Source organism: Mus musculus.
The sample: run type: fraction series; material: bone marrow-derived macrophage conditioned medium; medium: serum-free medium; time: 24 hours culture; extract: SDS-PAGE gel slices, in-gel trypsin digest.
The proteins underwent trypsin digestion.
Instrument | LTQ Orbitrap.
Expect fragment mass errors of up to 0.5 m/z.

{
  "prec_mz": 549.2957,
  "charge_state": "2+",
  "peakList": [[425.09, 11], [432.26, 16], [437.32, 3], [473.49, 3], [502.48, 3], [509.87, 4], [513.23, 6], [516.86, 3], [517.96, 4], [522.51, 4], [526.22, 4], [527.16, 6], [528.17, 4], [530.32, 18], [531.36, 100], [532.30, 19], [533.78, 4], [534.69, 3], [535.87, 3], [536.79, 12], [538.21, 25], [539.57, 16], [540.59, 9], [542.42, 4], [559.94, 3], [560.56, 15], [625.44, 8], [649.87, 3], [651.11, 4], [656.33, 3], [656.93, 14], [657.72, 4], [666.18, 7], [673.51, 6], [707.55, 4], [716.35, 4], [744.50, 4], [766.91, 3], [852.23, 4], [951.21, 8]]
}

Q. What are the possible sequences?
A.
1. [Gln->pyro-Glu]-QIEALQGEVK - 0.99

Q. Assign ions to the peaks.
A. 432.26 is y(4), 744.50 is y(7), 425.09 is b(4), 538.21 is b(5), 666.18 is b(6), 852.23 is b(8), 951.21 is b(9), 656.33 is y(6)-NH3